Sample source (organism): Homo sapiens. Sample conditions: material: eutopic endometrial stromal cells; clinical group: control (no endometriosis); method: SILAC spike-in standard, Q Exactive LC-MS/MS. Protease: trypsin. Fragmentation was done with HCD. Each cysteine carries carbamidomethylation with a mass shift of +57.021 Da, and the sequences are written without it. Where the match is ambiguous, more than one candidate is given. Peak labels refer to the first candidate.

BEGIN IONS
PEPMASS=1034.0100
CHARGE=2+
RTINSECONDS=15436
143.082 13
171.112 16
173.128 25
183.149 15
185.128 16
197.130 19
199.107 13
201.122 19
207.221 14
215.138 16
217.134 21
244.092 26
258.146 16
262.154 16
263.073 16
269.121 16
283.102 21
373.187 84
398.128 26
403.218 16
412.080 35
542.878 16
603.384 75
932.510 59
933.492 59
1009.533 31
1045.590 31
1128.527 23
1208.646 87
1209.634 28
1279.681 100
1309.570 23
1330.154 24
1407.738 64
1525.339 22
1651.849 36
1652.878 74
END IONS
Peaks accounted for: y11 = 1279.681, y10 = 1208.646, internal PFQ = 373.187, y5 = 603.384, y12 = 1407.738, y8 = 932.510, y14 = 1651.849, y9 = 1045.590, b5-NH3 = 398.128, internal DGA = 244.092, b4-H2O = 283.102, internal LT = 215.138
Suggested sequence: GDGANPFQAYLDVDLTLTR selected as M+1 - possible; else GDGAN[Deamidated]PFQAYLDVDLTLTR - unlikely
From protein: Reticulon-2 (RTN2, O75298)
Protein's organism: Homo sapiens